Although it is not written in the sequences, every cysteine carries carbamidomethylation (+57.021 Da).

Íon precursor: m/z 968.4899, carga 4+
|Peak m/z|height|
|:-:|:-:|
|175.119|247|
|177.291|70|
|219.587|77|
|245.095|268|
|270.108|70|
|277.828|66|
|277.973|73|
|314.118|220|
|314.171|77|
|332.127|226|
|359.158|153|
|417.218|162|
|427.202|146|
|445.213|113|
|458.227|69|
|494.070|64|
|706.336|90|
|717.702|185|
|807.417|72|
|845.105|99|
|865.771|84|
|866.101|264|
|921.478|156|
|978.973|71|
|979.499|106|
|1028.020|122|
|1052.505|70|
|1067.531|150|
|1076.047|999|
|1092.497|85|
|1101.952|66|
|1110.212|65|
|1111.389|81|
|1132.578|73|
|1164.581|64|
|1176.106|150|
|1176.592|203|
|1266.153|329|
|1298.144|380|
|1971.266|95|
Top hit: GTEAVGSTFLEAIPM[Oxidation]SLPPDVEFNRPFLCILYDR - good
PTMs: oxidation on M15; Formula: C175H268N42O53S2; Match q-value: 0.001; Protein's organism: Bos taurus; Order taken from the database: G1-A4, G6-I13, P14-M15, V21-E22, F23-D33
What each peak is: [(175.119, "y1"), (807.417, "y12++"), (921.478, "y14++"), (978.973, "y15++"), (1076.047, "y17++"), (717.702, "y17+++"), (1132.578, "y18++"), (1176.106, "y19++"), (1298.144, "y21++"), (865.771, "y21+++"), (359.158, "b4"), (458.227, "b5"), (1067.531, "y17-NH3++"), (1266.153, "y21-CH4SO++"), (270.108, "b3-H2O"), (245.095, "internal PM[Oxidation]"), (314.118, "internal PM[Oxidation]S-H2O"), (314.171, "internal LEA"), (332.127, "internal PM[Oxidation]S"), (445.213, "internal IPM[Oxidation]S")]

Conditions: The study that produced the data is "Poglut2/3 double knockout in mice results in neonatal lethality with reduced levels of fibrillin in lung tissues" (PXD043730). The material is from Mus musculus. The study tests how loss of POGLUT2/3-mediated O-glucosylation affects fibrillins and other extracellular matrix proteins in mice. Primary fibroblasts from Poglut2/3 double knockout and wild-type mice were cultured, and conditioned medium and deposited extracellular matrix were analysed by glycoproteomics and label-free proteomics. For digestion, trypsin was used. Spectra from Q Exactive, fragmentation method HCD.